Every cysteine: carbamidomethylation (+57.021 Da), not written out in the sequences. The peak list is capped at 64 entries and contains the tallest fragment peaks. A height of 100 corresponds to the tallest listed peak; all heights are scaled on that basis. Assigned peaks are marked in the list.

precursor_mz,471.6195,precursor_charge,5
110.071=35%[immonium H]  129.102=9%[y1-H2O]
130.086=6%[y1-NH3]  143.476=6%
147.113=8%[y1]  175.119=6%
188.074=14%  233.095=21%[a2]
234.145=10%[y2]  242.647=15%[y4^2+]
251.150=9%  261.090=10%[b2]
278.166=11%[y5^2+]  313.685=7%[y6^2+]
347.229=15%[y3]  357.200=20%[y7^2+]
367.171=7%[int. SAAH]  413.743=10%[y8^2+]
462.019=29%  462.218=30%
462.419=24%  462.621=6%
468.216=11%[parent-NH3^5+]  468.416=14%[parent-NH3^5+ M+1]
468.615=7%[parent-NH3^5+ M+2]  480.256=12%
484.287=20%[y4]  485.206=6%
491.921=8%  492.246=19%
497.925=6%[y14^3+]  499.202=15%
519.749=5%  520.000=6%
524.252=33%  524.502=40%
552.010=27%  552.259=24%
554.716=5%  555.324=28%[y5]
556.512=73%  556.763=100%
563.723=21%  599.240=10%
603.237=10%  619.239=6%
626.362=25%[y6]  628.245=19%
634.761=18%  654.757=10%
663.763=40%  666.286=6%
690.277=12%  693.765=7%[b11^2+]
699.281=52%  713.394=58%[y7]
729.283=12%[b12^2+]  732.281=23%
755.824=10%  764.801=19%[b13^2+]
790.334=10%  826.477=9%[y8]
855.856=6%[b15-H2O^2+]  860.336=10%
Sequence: MEESRDDQHEEAALSAAHLSK - 99%
Modified residues: none
Calculated mass: 2353.0605 Da
Species: Caenorhabditis elegans
Precursor neutral mass: 2353.061 Da

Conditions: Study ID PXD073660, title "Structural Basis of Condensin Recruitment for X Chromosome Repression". Sampled organism(s): Caenorhabditis elegans. Sample details: treatment: BS3 cross-linking; dose: 0.5 mM BS3; extract: in-gel trypsin digest of cross-linked bands. Digestion enzyme: trypsin. Mass spectrometer used: Orbitrap Ascend.